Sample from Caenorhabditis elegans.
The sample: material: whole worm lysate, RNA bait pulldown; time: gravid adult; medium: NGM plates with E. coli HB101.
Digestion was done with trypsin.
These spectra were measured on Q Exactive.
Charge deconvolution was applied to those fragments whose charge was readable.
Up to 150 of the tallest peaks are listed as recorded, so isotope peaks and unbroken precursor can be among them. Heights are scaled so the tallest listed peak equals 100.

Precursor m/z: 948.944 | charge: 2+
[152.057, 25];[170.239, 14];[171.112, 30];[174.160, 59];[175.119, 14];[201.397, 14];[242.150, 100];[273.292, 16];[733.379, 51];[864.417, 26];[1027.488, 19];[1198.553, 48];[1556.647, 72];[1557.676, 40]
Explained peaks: y1 +R 175.119; y7 733.379; y8 +M 864.417; y9 +Y 1027.488; y11 +GN 1198.553; y14 +DDQ 1556.647; b2 +GI 171.112; b3 +A 242.150
Sequences that fit:
1) GIAVDDQGNYMATTGLDR	probable
Molecular formula: C78H125N23O30S
Matched intensity: 68%
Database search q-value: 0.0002
Order taken from the database: G1-I2, D5-Q7, G8-N9, A12-D17